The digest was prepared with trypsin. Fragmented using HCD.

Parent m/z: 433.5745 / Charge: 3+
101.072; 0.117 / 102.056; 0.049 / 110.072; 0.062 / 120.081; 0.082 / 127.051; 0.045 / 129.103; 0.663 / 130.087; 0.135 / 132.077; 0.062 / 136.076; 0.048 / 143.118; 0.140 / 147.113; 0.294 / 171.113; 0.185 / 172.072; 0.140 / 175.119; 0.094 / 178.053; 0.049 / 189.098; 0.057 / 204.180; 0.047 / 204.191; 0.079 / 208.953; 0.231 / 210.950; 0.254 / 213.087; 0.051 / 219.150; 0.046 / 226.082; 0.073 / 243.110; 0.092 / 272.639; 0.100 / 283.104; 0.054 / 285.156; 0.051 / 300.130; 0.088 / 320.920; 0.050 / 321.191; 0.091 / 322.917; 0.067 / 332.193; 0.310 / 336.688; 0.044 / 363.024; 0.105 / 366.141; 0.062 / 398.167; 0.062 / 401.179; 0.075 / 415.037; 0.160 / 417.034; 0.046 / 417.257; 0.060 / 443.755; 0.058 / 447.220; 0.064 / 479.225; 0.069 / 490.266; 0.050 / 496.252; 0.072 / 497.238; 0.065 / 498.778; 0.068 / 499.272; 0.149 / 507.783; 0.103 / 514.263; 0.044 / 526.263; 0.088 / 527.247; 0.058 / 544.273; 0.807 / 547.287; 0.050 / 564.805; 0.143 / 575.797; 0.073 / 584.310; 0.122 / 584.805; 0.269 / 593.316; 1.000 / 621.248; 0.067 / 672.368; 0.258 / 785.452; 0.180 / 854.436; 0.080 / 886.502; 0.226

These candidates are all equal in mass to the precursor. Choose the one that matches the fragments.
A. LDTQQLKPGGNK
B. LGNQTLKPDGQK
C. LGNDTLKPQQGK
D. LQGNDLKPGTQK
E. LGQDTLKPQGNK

Choose B, LGNQTLKPDGQK. Matching the b and y ions to the spectrum gives 2 for A, 16 for B, 7 for C, 4 for D and 4 for E.

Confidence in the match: almost certain, 99%
Marked peaks: 101.072 -> Imm-Q, 129.103 -> y1-H2O, 130.087 -> y1-NH3, 143.118 -> a2, 147.113 -> y1, 171.113 -> b2, 172.072 -> int. GN, 213.087 -> int. PD, 243.110 -> int. NQ, 272.639 -> y5++, 285.156 -> b3, 300.130 -> int. GNQ, 332.193 -> y3, 336.688 -> y6++, 398.167 -> int. PDGQ, 401.179 -> int. GNQT, 443.755 -> y8++, 447.220 -> y4, 496.252 -> b5-H2O, 497.238 -> b5-NH3, 498.778 -> y9-H2O++, 499.272 -> y9-NH3++, 507.783 -> y9++, 514.263 -> b5, 526.263 -> y5-H2O, 527.247 -> y5-NH3, 544.273 -> y5, 564.805 -> y10++, 584.310 -> y11-H2O++, 584.805 -> y11-NH3++, 593.316 -> y11++, 672.368 -> y6, 785.452 -> y7, 886.502 -> y8